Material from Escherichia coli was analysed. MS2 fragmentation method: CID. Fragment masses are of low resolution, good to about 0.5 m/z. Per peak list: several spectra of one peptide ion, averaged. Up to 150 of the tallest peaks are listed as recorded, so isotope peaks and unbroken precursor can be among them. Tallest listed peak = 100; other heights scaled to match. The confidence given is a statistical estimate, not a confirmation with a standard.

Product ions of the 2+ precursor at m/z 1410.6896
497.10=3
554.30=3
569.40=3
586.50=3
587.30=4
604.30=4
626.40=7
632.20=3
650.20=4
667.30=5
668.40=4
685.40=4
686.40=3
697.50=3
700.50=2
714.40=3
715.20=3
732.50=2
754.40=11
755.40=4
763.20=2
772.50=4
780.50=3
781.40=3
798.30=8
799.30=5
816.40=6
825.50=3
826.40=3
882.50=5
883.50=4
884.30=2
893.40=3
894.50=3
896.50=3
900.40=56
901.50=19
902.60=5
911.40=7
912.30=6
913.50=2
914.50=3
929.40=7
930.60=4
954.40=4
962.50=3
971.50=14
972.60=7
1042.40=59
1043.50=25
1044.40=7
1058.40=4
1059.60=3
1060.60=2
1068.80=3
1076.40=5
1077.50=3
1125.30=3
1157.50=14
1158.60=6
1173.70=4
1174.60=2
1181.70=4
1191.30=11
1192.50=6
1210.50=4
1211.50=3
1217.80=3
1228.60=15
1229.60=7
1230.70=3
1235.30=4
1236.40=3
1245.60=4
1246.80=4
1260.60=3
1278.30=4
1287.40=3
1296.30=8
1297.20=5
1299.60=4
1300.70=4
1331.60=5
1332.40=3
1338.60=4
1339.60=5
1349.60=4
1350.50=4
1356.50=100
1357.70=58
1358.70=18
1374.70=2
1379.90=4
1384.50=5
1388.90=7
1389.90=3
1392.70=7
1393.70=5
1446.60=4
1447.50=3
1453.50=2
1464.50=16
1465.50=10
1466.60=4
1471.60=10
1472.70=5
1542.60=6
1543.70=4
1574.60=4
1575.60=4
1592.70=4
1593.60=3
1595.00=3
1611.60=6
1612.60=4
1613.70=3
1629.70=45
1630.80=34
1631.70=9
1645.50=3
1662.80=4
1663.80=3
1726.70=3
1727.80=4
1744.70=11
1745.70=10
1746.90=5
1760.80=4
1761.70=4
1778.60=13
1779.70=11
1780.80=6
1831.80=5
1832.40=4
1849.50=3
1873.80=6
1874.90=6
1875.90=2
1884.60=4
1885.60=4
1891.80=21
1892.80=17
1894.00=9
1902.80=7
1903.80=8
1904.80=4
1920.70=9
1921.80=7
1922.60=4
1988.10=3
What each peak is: y5 = 604.30; y8 = 900.40; y9 = 971.50; y10 = 1042.40; y11 = 1157.50; y12 = 1228.60; y13 = 1299.60; y14 = 1356.50; y15 = 1471.60; y16 = 1542.60; y17 = 1629.70; y18 = 1744.70; y19 = 1891.80; b7 = 685.40; b8 = 816.40; b9 = 929.40; b10 = 1076.40; b11 = 1191.30; b13 = 1349.60; b14 = 1464.50; b16 = 1592.70; b18 = 1778.60; b20 = 1920.70; y9-NH3 = 954.40; y12-H2O = 1210.50; y14-H2O = 1338.60; y14-NH3 = 1339.60; y18-H2O = 1726.70; y19-H2O = 1873.80; b6-H2O = 554.30; b7-H2O = 667.30; b8-H2O = 798.30; b9-H2O = 911.40; b10-H2O = 1058.40; b12-H2O = 1260.60; b13-H2O = 1331.60; b14-H2O = 1446.60; b16-H2O = 1574.60; b18-H2O = 1760.80; b19-H2O = 1831.80; b20-H2O = 1902.80; b9 M+1 = 930.60; y9 M+1 = 972.60; y10 M+1 = 1043.50; b10 M+1 = 1077.50; y11 M+1 = 1158.60; b11 M+1 = 1192.50; y12 M+1 = 1229.60; b13-H2O M+1 = 1332.40; b13 M+1 = 1350.50; y14 M+1 = 1357.70; b14 M+1 = 1465.50; y15 M+1 = 1472.70; y16 M+1 = 1543.70; b16 M+1 = 1593.60; y17 M+1 = 1630.80; y18 M+1 = 1745.70; b18 M+1 = 1779.70; y19-H2O M+1 = 1874.90; y19 M+1 = 1892.80; b20 M+1 = 1921.80
Candidates, best first:
* TQTGALIMIFDSADGAADAAPAQAEEKK [99%]
Mods: none
Formula: C120H194N32O44S
Intensity explained: 67%
Bond coverage: 15 of 27
Protein match: Dihydrolipoyllysine-residue acetyltransferase component of pyruvate dehydrogenase complex (aceF, P06959)
Position in protein: 65-92
Protein's organism: Escherichia coli
Order taken from the database: T1-I7, P21-Q23, A24-K28